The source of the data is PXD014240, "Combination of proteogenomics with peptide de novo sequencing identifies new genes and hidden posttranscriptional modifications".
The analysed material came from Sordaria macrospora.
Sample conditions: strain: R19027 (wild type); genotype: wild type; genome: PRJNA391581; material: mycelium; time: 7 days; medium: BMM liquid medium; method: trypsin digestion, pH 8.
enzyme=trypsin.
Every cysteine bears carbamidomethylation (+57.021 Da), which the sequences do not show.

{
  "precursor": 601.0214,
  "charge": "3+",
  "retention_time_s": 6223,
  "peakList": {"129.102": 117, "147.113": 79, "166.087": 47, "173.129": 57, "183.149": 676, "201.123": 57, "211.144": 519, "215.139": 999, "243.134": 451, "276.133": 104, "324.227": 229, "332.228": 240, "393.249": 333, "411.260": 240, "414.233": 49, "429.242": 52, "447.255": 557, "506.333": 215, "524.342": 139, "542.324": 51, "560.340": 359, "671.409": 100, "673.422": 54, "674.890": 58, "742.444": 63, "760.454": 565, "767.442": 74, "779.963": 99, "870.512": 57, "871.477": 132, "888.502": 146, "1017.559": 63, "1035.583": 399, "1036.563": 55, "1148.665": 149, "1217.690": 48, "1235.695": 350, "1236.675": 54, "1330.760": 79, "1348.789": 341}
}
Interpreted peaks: 129.102 y1-H2O+, 147.113 y1+, 173.129 int LS-CO, 183.149 int PI-CO, 201.123 int LS, 211.144 int PI, 215.139 a2+, 243.134 b2+, 276.133 int FQ, 324.227 int PIL, 332.228 y3+, 411.260 int PILS, 414.233 int LN[Deamidated]GK, 429.242 y4-H2O+, 447.255 y4+, 524.342 int PILSI, 560.340 y5+, 671.409 int PILSIF, 673.422 y6+, 674.890 y12++, 742.444 y7-H2O+, 760.454 y7+, 779.963 y14++, 870.512 y8-H2O+, 871.477 y8-NH3+, 1017.559 y9-H2O+, 1035.583 y9+, 1148.665 y10+, 1217.690 y11-H2O+, 1235.695 y11+, 1330.760 y12-H2O+, 1348.789 y12+
Putative peptide: LEPILSIFQSLLN[Deamidated]GKK (99%)
Modified residues: deamidation on N13
Source protein: Importin N-terminal domain-containing protein (SMACR_04482, A0A8S9A044)
Position in protein: 717-732
Residues whose order the peaks leave open: L1-E2, P3-I4, F8-Q9, G14-K15